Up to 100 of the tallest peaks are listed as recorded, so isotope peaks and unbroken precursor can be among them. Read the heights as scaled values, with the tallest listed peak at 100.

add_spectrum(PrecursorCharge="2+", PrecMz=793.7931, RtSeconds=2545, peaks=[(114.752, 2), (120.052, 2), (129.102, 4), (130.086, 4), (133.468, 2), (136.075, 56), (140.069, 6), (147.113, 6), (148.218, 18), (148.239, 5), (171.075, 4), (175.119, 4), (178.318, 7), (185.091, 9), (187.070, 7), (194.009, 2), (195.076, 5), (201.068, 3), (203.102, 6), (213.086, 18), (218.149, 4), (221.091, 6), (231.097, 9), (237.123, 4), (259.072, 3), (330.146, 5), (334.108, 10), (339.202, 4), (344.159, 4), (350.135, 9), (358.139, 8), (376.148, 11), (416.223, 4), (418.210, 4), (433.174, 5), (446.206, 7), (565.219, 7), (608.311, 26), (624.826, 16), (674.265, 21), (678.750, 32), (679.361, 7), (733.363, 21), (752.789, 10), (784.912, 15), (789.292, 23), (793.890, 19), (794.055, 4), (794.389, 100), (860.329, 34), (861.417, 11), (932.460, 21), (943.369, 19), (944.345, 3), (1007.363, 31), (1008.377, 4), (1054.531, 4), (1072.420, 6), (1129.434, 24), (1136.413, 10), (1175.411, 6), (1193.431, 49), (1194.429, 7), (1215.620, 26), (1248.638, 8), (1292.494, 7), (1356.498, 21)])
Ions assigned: y1 = 147.113 | y2 = 218.149 | y3 = 446.206 | y4 = 674.265 | y5 = 789.292 | y6 = 860.329 | y7 = 1007.363 | y8 = 1136.413 | y9 = 1193.431 | y10 = 1356.498 | y10^2 = 678.750 | b2 = 231.097 | y1-H2O = 129.102 | y1-NH3 = 130.086 | y7-CH4SO = 943.369 | y9-CH4SO = 1129.434 | y9-H2O = 1175.411 | y10-CH4SO = 1292.494 | b2-H2O = 213.086 | b3-H2O = 376.148 | b4-H2O = 433.174 | a2 = 203.102 | internal-GE = 187.070 | internal-YG = 221.091 | internal-GEM(+15.99) = 334.108 | internal-YGE = 350.135 | imm Y = 136.075 | y9+i = 1194.429
Peptide candidates: {"ETYGEM(+15.99)ADC(+125.05)C(+125.05)AK": 0.99}
PTMs: oxidation on M6, N-ethylmaleimide on C9 and N-ethylmaleimide on C10; Molecular formula: C64H95N15O26S3; Precursor error: -1.2 ppm; Share of listed intensity explained: 51%; Bonds covered: 10 of 11; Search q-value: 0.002; From protein: Albumin (ALB, P02768); Protein positions: 106-117; Protein's organism: Homo sapiens; Observed mass: 1585.572 Da; Residues the ladder does not order: E1-T2

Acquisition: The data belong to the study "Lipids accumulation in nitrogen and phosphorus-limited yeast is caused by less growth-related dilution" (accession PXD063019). Species in the dataset: Yarrowia lipolytica and Rhodotorula toruloides. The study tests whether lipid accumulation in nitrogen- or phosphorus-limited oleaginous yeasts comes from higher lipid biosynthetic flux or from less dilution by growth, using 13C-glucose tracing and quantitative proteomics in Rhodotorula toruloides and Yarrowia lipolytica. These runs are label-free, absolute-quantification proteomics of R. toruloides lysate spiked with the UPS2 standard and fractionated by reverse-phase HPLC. Proteins were proteolysed with trypsin. Fragmentation method: HCD.